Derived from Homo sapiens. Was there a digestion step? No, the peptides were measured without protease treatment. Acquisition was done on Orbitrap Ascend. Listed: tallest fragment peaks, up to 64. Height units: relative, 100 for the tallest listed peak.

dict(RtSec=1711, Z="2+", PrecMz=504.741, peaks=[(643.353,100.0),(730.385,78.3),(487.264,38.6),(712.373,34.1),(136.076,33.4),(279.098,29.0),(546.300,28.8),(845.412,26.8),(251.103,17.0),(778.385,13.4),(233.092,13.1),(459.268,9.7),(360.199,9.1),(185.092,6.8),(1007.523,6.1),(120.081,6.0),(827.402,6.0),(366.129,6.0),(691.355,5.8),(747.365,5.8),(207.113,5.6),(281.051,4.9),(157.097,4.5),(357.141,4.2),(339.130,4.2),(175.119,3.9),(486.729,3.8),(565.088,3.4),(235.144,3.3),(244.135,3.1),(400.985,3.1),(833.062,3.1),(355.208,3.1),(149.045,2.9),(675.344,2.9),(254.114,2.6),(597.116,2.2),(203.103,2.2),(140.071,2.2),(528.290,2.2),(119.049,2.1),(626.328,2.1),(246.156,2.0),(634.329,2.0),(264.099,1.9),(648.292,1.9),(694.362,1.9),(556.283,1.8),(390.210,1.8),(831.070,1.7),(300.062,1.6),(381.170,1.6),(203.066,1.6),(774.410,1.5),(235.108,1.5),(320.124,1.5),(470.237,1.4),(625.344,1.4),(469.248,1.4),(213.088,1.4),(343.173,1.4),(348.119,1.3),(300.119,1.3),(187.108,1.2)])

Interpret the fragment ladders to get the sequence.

Precursor neutral mass is 1007.467 Da (m/z 504.741, charge state 2+).

y ions, from the C-terminus, starting at water plus a proton (19.018):
y1 175.119: +156.101 = R
y2 246.156: +71.037 = A
y3 360.199: +114.043 = N
y4 459.268: +99.069 = V
y5 546.300: +87.032 = S
y6 643.353: +97.053 = P
y7 730.385: +87.032 = S
y8 845.412: +115.027 = D
The last y ion falls 163.06 short of MH+, which corresponds to Y

b fragments, read from the N-terminus, starting with one proton (1.007):
b2 279.098: +278.091 = a mass that would fit D + Y, or F + M, or M + M(+15.99)
b3 366.129: +87.031 = S

Matched peptide: YDSPSVNAR. Calculated mass: 1007.467 Da.

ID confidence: 0.99
Peaks accounted for:
643.35: y6
730.39: y7
712.37: y7-H2O
136.08: imm(Y)
279.10: b2
546.30: y5
845.41: y8
251.10: a2
459.27: y4
360.20: y3
185.09: internal-SP
827.40: y8-H2O
366.13: b3
157.10: internal-SP-CO
175.12: y1
528.29: y5-H2O
626.33: y6-NH3
246.16: y2
203.07: internal-DS
625.34: y6-H2O
343.17: y3-NH3
348.12: b3-H2O
300.12: internal-DSP
187.11: internal-SV